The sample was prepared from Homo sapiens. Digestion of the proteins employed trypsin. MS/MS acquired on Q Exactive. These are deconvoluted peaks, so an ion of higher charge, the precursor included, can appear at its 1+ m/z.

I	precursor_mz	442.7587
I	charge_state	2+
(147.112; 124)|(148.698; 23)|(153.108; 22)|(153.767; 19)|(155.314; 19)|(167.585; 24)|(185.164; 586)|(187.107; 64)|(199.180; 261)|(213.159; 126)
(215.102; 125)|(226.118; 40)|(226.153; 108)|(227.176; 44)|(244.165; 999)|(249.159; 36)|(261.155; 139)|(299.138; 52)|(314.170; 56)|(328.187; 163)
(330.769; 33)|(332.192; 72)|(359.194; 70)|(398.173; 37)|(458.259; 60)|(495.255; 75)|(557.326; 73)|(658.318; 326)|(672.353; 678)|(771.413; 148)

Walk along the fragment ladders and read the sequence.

For the precursor at m/z 442.7587 in charge state 2+, the neutral mass is 883.503 Da.

y ladder, read from the C-terminal end, beginning with water plus a proton (19.018):
y1 147.112: +128.094 = K
y2 244.165: +97.053 = P
y3 359.194: +115.029 = D
y4 458.259: +99.065 = V
y5 557.326: +99.067 = V
y6 672.353: +115.027 = D
What is left from the last y ion to MH+: 212.16 = tentatively L/I + V, order unknown

Starting from a proton (1.007), the b series reads from the N-terminus:
b2 213.159: +212.152 = tentatively L/I + V, order unknown
b3 328.187: +115.028 = D

So far the sequence reads [212.152 Da]DVVDPK, with masses in place of the unread parts.

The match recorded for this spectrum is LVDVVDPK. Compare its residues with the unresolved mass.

The gap of 212.152 is LV, calculated 212.152.
The whole peptide comes to 883.501 Da, against 883.503 measured.

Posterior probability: 99%
Labelled peaks: 147.11 = y1, 185.16 = a2, 187.11 = internal-VD-CO, 213.16 = b2, 215.10 = internal-VD, 226.15 = y2-H2O, 244.17 = y2, 314.17 = internal-VDV, 328.19 = b3, 359.19 = y3, 458.26 = y4, 557.33 = y5, 672.35 = y6